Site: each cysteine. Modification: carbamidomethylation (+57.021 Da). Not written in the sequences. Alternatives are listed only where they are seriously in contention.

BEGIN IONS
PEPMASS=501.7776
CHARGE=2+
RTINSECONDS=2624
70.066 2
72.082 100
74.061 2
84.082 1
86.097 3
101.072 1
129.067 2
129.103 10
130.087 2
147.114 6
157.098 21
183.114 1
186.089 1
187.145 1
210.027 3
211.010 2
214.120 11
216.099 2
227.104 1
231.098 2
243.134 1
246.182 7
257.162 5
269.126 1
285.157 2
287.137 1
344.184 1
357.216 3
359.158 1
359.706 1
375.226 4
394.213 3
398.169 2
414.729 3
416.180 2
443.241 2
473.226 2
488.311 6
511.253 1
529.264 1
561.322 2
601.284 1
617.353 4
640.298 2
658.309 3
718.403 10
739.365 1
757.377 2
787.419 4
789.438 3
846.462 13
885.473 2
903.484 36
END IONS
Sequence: VGGATEIEVK, highly likely; VGGATELEVK, less likely
Matched intensity: 89%; Bonds covered: 9 of 9; Order not fixed by the main ion series: none
Fragment annotation, taking the likeliest candidate: Imm-V 72.082 | Imm-T 74.061 | Imm-K-NH3 84.082 | Imm-L/I 86.097 | GA-CO internal 101.072 | GA internal 129.067 | a2 129.103 | y1-NH3 130.087 | y1 147.114 | b2 157.098 | GGA internal 186.089 | b3 214.120 | TE internal 231.098 | EI internal 243.134 | y2 246.182 | a4 257.162 | b4 285.157 | GGAT internal 287.137 | TEI internal 344.184 | y3-H2O 357.216 | GATE internal 359.158 | y6++ 359.706 | y3 375.226 | y8-H2O++ 414.729 | y9-H2O++ 443.241 | TEIE internal 473.226 | y4 488.311 | y5 617.353 | y6 718.403 | b8-H2O 739.365 | b8 757.377 | y7 789.438 | y8 846.462 | y9-H2O 885.473 | y9 903.484

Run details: Digest: trypsin. Data were collected on Q Exactive.